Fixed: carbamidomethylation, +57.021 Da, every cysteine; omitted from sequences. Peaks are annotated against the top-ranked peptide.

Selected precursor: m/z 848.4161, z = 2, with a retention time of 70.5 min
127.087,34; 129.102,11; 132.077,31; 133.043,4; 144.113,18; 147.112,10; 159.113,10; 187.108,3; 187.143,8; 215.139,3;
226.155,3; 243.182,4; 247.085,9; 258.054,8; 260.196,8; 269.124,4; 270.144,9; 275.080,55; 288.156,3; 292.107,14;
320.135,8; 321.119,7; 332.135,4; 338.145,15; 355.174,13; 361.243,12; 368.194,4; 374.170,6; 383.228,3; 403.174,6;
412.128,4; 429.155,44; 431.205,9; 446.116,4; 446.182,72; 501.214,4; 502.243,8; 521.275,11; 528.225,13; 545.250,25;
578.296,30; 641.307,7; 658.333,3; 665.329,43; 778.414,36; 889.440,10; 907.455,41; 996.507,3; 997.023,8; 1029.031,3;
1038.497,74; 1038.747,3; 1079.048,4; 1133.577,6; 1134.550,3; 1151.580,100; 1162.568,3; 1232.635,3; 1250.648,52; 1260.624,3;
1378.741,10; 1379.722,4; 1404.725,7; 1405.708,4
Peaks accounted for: 147.11: y1, 260.20: y2, 361.24: y3, 521.28: y4, 578.30: y5, 665.33: y6, 778.41: y7, 907.46: y8, 1038.50: y9, 1151.58: y10, 1250.65: y11, 275.08: b2, 446.18: b3, 545.25: b4, 658.33: b5, 129.10: y1-18, 889.44: y8-18, 1133.58: y10-18, 1134.55: y10-17, 1232.64: y11-18, 1404.73: y12-17, 258.05: b2-17, 429.16: b3-17, 528.23: b4-17, 641.31: b5-17, 247.09: a2, 187.14: TL-28 internal, 215.14: TL internal, 431.21: CK(+43.01)V internal, 133.04: imm. C(cam)
Peptide: NCK(+43.01)VLMELSGCTLK
P(correct): 90%
Not ruled out: none in contention
Mods: carbamylation on K3; Chemical formula: C69H122N20O23S3; Theoretical neutral mass: 1694.8154 Da; Precursor error: +1.3 ppm; Bond coverage: 12 of 13; From protein: Vitellogenin domain-containing protein (DPMN_192633, A0A9D4BFA6); Organism: Dreissena polymorpha; Observed mass: 1694.818 Da; Stretches of unproven order: N1-C2

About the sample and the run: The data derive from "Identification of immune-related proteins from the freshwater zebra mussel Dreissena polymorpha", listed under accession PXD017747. The sample under study is from Dreissena polymorpha. Hemolymph centrifuged into hemocytes (Tri-reagent extraction) and plasma (acetone precipitation); short SDS-PAGE migration, single band, trypsin digestion; nanoLC C18 90 min gradient, Q Exactive HF data-dependent Top20, spectral counting. The peptides result from digestion with trypsin. Which instrument? Q Exactive HF.